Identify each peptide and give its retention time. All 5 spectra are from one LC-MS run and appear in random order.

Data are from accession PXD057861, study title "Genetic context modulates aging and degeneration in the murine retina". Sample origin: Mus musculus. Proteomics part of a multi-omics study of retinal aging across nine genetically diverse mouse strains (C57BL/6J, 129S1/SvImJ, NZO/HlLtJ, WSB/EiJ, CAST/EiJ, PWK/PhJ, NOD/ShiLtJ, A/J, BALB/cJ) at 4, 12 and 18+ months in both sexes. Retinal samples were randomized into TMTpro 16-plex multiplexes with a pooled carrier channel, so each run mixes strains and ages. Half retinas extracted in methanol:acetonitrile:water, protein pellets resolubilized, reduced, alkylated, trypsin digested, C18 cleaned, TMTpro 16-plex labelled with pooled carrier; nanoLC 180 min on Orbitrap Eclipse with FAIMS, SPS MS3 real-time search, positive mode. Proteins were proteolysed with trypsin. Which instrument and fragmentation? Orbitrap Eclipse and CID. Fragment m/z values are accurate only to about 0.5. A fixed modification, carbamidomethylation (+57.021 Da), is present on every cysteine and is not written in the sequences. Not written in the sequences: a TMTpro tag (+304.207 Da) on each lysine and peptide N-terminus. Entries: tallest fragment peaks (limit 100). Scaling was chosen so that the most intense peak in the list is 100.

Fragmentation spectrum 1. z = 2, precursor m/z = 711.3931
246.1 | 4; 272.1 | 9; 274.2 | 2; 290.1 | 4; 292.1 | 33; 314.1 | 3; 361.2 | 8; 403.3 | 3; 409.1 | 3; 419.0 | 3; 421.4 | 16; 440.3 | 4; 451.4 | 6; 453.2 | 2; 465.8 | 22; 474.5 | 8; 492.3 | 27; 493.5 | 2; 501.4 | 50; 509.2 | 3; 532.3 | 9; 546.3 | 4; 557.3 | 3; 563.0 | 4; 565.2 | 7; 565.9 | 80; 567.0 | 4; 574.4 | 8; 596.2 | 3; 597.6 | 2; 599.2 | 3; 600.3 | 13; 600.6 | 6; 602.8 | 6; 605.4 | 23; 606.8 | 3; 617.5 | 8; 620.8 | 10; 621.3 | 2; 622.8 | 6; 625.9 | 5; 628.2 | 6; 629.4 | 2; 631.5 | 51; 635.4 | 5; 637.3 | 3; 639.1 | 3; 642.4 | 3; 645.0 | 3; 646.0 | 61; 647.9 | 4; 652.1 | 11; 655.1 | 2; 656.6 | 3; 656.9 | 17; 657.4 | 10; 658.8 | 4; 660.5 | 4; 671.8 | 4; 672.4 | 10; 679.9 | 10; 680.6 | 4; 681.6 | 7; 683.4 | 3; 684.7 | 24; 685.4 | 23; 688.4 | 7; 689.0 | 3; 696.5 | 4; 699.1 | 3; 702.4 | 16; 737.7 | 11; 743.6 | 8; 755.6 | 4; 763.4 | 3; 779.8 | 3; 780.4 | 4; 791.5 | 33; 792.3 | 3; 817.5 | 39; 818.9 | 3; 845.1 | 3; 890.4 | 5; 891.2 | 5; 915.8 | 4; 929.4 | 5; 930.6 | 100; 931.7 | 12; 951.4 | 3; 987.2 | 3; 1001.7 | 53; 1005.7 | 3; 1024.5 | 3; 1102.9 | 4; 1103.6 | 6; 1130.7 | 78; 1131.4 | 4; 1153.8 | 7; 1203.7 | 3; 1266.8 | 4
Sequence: NIVWIAECI
Estimated confidence: 0.99
Annotation: [(274.2, "y2-H2O"), (292.1, "y2"), (403.3, "y3-H2O"), (421.4, "y3"), (492.3, "y4"), (493.5, "y4 isotope"), (532.3, "b2"), (605.4, "y5"), (631.5, "b3"), (702.4, "precursor-H2O 2+"), (791.5, "y6"), (792.3, "y6 isotope"), (817.5, "b4"), (890.4, "y7"), (930.6, "b5"), (931.7, "b5 isotope"), (1001.7, "b6"), (1130.7, "b7")]
RT: 136.9 min

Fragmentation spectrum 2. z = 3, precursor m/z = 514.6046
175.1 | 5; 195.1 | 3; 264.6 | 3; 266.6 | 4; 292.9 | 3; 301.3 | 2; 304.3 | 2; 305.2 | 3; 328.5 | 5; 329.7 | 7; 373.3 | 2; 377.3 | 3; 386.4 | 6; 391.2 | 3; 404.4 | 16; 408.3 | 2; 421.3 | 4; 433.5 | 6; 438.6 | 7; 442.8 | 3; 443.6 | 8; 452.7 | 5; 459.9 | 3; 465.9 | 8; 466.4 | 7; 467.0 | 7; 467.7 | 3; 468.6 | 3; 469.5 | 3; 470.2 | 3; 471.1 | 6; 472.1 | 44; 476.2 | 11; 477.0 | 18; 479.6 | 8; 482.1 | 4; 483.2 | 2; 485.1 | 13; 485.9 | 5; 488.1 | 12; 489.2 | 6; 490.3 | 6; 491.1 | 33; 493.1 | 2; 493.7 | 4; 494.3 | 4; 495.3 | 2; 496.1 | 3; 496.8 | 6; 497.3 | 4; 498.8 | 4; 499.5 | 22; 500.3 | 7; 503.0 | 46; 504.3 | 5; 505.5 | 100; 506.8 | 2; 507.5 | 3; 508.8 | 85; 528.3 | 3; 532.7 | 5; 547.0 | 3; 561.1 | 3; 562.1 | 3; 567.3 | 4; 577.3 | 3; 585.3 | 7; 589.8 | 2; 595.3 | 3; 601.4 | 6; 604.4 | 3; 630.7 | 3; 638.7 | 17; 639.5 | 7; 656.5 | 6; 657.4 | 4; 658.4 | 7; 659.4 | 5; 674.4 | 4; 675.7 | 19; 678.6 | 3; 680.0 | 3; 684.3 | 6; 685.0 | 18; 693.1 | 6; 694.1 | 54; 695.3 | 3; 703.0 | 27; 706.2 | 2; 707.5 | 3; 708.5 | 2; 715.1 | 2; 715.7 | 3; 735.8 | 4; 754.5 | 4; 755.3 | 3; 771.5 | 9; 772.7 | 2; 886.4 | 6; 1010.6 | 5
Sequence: VQS(-18.01)GLDAGHSER
Estimated confidence: 0.90
Annotation: [(175.1, "y1"), (304.3, "y2"), (391.2, "y3"), (404.4, "b1"), (443.6, "b6 2+"), (479.6, "b7 2+"), (505.5, "y10 2+"), (508.8, "precursor-H2O 3+"), (528.3, "y4"), (585.3, "y5"), (601.4, "b3"), (658.4, "b4"), (675.7, "b11-H2O 2+"), (771.5, "b5"), (772.7, "b5 isotope"), (1010.6, "y10")]
RT: 35.4 min

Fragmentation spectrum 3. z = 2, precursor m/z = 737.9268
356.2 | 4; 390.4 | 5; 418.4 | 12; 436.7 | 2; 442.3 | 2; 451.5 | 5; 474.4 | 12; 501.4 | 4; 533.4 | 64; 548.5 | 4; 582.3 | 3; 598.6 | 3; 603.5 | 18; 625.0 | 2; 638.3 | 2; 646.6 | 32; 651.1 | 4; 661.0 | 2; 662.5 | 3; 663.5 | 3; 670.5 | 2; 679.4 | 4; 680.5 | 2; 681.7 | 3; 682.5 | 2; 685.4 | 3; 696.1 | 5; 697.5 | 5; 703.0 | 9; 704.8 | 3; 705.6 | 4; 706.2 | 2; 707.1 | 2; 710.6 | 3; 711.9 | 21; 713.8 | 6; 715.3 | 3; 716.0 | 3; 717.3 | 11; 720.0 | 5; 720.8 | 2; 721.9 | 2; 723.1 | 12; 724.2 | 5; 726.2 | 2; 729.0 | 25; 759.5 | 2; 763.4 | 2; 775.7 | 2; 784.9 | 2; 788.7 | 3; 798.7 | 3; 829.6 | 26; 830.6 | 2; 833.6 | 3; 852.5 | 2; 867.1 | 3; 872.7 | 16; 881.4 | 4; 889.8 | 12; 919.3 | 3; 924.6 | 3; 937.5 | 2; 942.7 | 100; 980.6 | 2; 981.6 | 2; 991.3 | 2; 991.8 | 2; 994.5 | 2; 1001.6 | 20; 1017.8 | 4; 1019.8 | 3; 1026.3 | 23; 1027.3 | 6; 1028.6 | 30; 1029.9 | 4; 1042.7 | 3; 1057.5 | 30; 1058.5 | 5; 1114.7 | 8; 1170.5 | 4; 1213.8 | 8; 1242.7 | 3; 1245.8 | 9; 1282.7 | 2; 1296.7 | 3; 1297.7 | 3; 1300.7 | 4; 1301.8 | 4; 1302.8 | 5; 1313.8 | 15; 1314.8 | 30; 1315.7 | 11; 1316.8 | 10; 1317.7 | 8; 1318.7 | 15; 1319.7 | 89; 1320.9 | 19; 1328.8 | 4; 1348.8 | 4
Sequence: LDLPEELVSR
Estimated confidence: 0.99
Annotation: [(390.4, "a1"), (418.4, "b1"), (474.4, "y4"), (533.4, "b2"), (603.5, "y5"), (646.6, "b3"), (729.0, "precursor-H2O 2+"), (829.6, "y7"), (830.6, "y7 isotope"), (872.7, "b5"), (924.6, "y8-H2O"), (942.7, "y8"), (1001.6, "b6"), (1057.5, "y9"), (1058.5, "y9 isotope"), (1114.7, "b7"), (1213.8, "b8")]
RT: 99.8 min

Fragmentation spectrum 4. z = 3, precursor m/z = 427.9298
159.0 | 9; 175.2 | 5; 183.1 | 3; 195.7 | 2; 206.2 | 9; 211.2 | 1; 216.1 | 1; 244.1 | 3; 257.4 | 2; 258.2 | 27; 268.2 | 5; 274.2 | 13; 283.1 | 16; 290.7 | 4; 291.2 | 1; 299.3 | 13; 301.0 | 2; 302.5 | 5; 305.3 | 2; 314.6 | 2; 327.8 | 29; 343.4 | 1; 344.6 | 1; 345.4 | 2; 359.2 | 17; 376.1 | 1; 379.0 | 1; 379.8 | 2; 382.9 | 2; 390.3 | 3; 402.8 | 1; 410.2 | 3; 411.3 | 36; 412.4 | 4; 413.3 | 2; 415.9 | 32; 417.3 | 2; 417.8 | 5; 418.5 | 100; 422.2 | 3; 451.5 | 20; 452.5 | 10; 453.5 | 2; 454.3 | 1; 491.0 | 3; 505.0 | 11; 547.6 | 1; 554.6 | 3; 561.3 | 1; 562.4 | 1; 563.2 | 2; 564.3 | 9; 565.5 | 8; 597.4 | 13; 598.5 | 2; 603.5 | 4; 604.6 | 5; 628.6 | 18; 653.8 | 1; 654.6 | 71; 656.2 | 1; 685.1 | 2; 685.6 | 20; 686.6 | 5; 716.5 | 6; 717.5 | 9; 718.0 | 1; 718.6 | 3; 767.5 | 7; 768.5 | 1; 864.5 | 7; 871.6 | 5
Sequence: IPLGWHVR
Estimated confidence: 0.99
Annotation: [(159.0, "Imm-W"), (175.2, "y1"), (206.2, "y3 2+"), (274.2, "y2"), (299.3, "y4 2+"), (327.8, "y5 2+"), (390.3, "a1"), (411.3, "y3"), (412.4, "y3 isotope"), (418.5, "b1"), (505.0, "b6 2+"), (554.6, "b7 2+"), (597.4, "y4"), (598.5, "y4 isotope"), (628.6, "b3"), (654.6, "y5"), (685.6, "b4"), (686.6, "b4 isotope"), (767.5, "y6"), (768.5, "y6 isotope"), (864.5, "y7"), (871.6, "b5")]
RT: 73.0 min

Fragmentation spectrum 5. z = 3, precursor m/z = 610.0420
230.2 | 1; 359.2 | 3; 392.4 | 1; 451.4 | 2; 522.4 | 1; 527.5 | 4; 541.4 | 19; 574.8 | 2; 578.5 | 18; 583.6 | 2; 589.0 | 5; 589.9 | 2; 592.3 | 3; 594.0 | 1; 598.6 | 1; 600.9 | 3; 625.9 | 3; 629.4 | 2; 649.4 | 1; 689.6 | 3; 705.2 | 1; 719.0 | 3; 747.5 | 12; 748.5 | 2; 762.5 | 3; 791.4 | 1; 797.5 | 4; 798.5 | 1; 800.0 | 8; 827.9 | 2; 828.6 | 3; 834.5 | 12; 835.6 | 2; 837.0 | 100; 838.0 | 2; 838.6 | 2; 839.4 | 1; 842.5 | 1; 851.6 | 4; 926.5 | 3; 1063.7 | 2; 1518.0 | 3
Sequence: SGEAKPQAK
Estimated confidence: 0.99
Annotation: [(392.4, "b1"), (451.4, "y1"), (522.4, "y2"), (541.4, "b5 2+"), (578.5, "b3"), (625.9, "y6 2+"), (649.4, "b4"), (689.6, "b8 2+"), (719.0, "y8 2+"), (747.5, "y4"), (748.5, "y4 isotope"), (1063.7, "b5-H2O")]
RT: 36.5 min